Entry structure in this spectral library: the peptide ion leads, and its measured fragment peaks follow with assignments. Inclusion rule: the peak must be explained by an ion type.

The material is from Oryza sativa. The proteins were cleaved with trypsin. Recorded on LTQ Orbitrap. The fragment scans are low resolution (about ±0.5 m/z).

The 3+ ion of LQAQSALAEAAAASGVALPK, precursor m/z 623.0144
244.22 <14> (y2)
357.28 <34> (y3)
428.32 <4> (y4)
492.18 <10> (b10 2+)
527.54 <19> (y5)
563.09 <27> (b12 2+)
584.40 <15> (y6)
598.60 <22> (b13 2+)
599.33 <6> (b6)
642.16 <15> (b14 2+)
671.38 <8> (y7)
712.32 <7> (b7)
720.14 <24> (b16 2+)
742.60 <5> (y8)
755.73 <100> (b17 2+)
783.27 <4> (b8)
812.15 <62> (b18 2+)
912.30 <14> (b9)
983.67 <2> (b10)
1054.29 <10> (b11)
1196.61 <2> (b13)
Estimated probability: 99%

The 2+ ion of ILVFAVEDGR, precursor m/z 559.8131
227.09 <68> (b2)
232.29 <29> (y2)
326.12 <36> (b3)
347.23 <56> (y3)
476.42 <43> (y4)
544.32 <56> (b5)
550.85 <45> (prec-H2O 2+)
575.33 <78> (y5)
646.31 <84> (y6)
793.59 <100> (y7)
794.70 <37> (y7 isotope)
Estimated probability: 99%

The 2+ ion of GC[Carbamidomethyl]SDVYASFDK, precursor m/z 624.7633
217.97 <13> (b2)
262.21 <5> (y2)
305.14 <4> (b3)
402.19 <6> (b4-H2O)
409.23 <12> (y3)
420.11 <9> (b4)
496.26 <43> (y4)
501.12 <18> (b5-H2O)
507.41 <66> (y9-H2O 2+)
519.20 <35> (b5)
520.20 <3> (b5 isotope)
567.35 <43> (y5)
568.42 <4> (y5 isotope)
615.72 <11> (prec-H2O 2+)
664.21 <6> (b6-H2O)
682.23 <20> (b6)
683.35 <5> (b6 isotope)
730.36 <100> (y6)
731.43 <9> (y6 isotope)
735.38 <7> (b7-H2O)
753.17 <20> (b7)
754.30 <3> (b7 isotope)
829.37 <21> (y7)
840.31 <11> (b8)
944.47 <25> (y8)
945.41 <5> (y8 isotope)
1013.47 <9> (y9-H2O)
1031.38 <91> (y9)
1032.55 <10> (y9 isotope)
Estimated probability: 99%